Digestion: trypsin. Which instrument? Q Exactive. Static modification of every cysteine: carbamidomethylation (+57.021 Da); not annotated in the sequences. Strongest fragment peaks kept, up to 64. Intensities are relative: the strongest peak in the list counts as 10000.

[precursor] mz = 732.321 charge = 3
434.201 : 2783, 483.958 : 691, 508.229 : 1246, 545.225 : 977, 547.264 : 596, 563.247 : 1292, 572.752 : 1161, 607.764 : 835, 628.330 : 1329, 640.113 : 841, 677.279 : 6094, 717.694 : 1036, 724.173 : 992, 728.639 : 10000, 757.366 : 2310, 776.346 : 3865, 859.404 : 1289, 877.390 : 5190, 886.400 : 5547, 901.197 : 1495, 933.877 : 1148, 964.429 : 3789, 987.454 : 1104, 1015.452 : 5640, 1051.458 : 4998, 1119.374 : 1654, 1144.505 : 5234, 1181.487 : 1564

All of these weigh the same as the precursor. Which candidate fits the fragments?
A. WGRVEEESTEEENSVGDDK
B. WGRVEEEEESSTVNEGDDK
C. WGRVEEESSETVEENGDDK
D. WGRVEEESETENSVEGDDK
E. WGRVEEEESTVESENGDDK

B, i.e. WGRVEEEEESSTVNEGDDK. Series b and y, matched ions: 3 for A, 12 for B, 4 for C, 3 for D and 6 for E.

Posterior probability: 99%
Labelled peaks:
ion	m/z
y6	677.279
y7	776.346
y8	877.390
y9	964.429
y10	1051.458
b5	628.330
b6	757.366
b7	886.400
b8	1015.452
b8++	508.229
b9	1144.505
b9++	572.752
y5-H2O	545.225
a8	987.454